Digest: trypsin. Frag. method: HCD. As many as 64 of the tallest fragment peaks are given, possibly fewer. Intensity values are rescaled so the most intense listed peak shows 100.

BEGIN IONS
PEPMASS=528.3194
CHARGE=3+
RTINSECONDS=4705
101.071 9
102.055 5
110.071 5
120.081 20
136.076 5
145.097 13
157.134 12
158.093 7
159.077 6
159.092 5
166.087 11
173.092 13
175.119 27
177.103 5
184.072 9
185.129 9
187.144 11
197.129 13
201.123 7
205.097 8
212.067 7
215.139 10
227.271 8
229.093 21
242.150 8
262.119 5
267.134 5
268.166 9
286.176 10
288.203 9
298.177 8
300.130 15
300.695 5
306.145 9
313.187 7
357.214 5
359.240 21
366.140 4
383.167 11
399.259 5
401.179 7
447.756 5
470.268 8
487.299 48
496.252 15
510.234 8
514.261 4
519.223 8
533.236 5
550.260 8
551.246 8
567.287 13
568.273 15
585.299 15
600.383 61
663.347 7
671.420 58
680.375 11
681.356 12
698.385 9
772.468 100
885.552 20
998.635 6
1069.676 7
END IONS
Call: NNATIALITALQALR 90%
Mods: none; Precursor mass error: +10.2 ppm; Cleavages seen: 13 of 14; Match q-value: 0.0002; Cleavage: one end was not made by the enzyme; Order not shown by the fragments: none
Peak assignments: {"175.12": "y1+ +R", "288.20": "y2+ +L", "359.24": "y3+ +A", "487.30": "y4+ +Q", "600.38": "y5+ +L", "300.70": "y5++", "671.42": "y6+ +A", "772.47": "y7+ +T", "885.55": "y8+ +I", "998.64": "y9+ +L", "1069.68": "y10+ +A", "229.09": "b2+ +NN", "300.13": "b3+ +A", "401.18": "b4+ +T", "514.26": "b5+ +I", "585.30": "b6+ +A", "698.39": "b7+ +L", "158.09": "y1-NH3+", "470.27": "y4-NH3+", "212.07": "b2-NH3+", "383.17": "b4-H2O+", "496.25": "b5-H2O+", "567.29": "b6-H2O+", "568.27": "b6-NH3+", "680.38": "b7-H2O+", "681.36": "b7-NH3+", "145.10": "int. AT-CO", "157.13": "int. IA-CO", "173.09": "int. AT", "185.13": "int. IA", "187.14": "int. TI-CO", "197.13": "int. TI-H2O", "215.14": "int. TI", "242.15": "int. LQ", "268.17": "int. ATI-H2O", "286.18": "int. ATI", "313.19": "int. ALQ", "357.21": "int. ATIA", "399.26": "int. TIAL", "101.07": "imm(Q)"}